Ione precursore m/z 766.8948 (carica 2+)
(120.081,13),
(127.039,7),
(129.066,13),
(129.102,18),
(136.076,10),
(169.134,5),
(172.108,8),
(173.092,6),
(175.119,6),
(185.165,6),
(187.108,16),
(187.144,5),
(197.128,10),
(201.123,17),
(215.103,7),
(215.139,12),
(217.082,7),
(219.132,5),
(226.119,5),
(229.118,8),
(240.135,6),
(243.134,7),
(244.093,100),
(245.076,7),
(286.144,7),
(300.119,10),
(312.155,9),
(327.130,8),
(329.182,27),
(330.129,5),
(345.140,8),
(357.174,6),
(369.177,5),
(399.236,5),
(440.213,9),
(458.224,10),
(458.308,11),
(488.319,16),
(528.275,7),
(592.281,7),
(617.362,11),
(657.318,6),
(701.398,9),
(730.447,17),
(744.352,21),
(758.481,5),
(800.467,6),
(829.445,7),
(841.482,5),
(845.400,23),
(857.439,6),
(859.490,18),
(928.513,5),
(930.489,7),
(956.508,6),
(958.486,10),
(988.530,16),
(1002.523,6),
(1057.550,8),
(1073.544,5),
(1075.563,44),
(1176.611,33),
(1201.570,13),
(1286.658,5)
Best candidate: AGDLTSEELERIVT (99%)
Modifications: none
Elemental formula: C64H109N17O26
Theoretical neutral mass: 1531.7730 Da
Precursor mass error: +1.4 ppm
Explained intensity: 59%
Bonds covered: 11 of 13
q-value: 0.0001
Observed mass: 1531.775 Da
Fragment matches: 129.066: b2+, 187.144: internal LT-CO, 197.128: internal LT-H2O, 201.123: y2-H2O+, 215.139: internal LT, 217.082: internal SE, 219.132: y2+, 229.118: internal DL, 243.134: internal EL, 244.093: b3+, 329.182: a4+, 357.174: b4+, 399.236: internal LER, 440.213: b5-H2O+, 458.224: b5+, 488.319: y4+, 528.275: internal ELER, 592.281: b11-H2O++, 617.362: y5+, 730.447: y6+, 841.482: y7-H2O+, 859.490: y7+, 988.530: y8+, 1057.550: y9-H2O+, 1075.563: y9+, 1176.611: y10+, 1201.570: b11+

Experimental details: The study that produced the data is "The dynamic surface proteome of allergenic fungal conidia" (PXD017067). Live conidia washed in ammonium bicarbonate, shaved with trypsin for 5 min, filtered and dried; secreted proteins purified by C4 SPE and digested. Nano-RSLC C18 reversed-phase, Q Exactive Plus/HF, positive mode, Top10 DDA with HCD. Experimental condition: organism: Alternaria alternata; material: resting conidia. The proteins had been digested by trypsin.